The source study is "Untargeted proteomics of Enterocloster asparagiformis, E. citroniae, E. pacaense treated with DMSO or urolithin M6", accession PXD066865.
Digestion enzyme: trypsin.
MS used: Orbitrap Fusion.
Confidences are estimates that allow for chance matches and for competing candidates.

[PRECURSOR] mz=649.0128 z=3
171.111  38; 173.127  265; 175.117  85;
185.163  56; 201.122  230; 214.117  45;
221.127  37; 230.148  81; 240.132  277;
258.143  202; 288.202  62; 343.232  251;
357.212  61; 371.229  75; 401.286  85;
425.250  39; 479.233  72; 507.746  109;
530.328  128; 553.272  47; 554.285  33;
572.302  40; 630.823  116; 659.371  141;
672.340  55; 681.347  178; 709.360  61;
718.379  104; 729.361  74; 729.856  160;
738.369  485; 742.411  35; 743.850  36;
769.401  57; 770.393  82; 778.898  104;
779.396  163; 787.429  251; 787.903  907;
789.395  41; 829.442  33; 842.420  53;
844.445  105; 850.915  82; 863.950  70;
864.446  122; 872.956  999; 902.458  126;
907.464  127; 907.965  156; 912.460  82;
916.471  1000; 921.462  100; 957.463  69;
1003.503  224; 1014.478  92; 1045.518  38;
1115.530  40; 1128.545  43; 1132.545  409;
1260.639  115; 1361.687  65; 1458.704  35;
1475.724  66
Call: LSGIVNTKETDQEELLR - 0.99
Molecular formula: C82H141N23O31; Calculated monoisotopic mass: 1944.0164 Da; Share of listed intensity explained: 85%; Bond coverage: 16 of 16; From protein: Ribose/galactose/methyl galactoside import ATP-binding protein (WMQ36_28050, A0ABV1DI07); Residues: 480-496; Neutral mass: 1944.017 Da
Peak assignments: y1 at 175.117, y2 at 288.202, y3 at 401.286, y4 at 530.328, y5 at 659.371, y6 at 787.429, y7 at 902.458, y8 at 1003.503, y9 at 1132.545, y10 at 1260.639, y10(2+) at 630.823, y11 at 1361.687, y11(2+) at 681.347, y12 at 1475.724, y12(2+) at 738.369, y13(2+) at 787.903, y14(2+) at 844.445, y15(2+) at 872.956, y16(2+) at 916.471, b2 at 201.122, b3 at 258.143, b4 at 371.229, y11-H2O(2+) at 672.340, y12-NH3 at 1458.704, y12-H2O(2+) at 729.361, y12-NH3(2+) at 729.856, y13-H2O(2+) at 778.898, y13-NH3(2+) at 779.396, y15-H2O(2+) at 863.950, y15-NH3(2+) at 864.446, y16-H2O(2+) at 907.464, y16-NH3(2+) at 907.965, b3-H2O at 240.132, a2 at 173.127, a3 at 230.148, a4 at 343.232, GI internal at 171.111, VN internal at 214.117, SGIV internal at 357.212